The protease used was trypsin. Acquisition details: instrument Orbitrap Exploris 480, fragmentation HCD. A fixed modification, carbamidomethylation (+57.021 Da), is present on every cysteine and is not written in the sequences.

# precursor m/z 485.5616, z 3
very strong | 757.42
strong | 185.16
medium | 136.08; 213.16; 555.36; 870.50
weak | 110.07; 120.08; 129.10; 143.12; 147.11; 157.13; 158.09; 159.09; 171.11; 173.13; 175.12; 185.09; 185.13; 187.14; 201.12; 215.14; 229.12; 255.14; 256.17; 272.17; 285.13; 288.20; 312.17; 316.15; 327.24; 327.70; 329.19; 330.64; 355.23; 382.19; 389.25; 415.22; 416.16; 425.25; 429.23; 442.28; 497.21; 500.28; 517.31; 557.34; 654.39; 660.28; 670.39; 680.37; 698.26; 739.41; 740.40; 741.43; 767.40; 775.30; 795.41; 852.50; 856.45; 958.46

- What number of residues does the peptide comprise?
  11 residues.

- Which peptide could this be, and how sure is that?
  DPFHYDYQTLR (firm)

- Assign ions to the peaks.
  imm. H 110.07
imm. F 120.08
imm. Y 136.08
y1-NH3 158.09
y1 175.12
a2 185.09
y2 288.20
b5^2 330.64
y3 389.25
b4 497.21
y4-NH3 500.28
y4 517.31
b5 660.28
y5 680.37
b6 775.30
y6 795.41
y7 958.46
Likely also present: VISDLLGPR, charge 2, m/z 485.29; its peaks: b2 213.16, y2 272.17, y3 329.19, b4 415.22, y4 442.28, y5 555.36, y6 670.39, y7 757.42, y8 870.50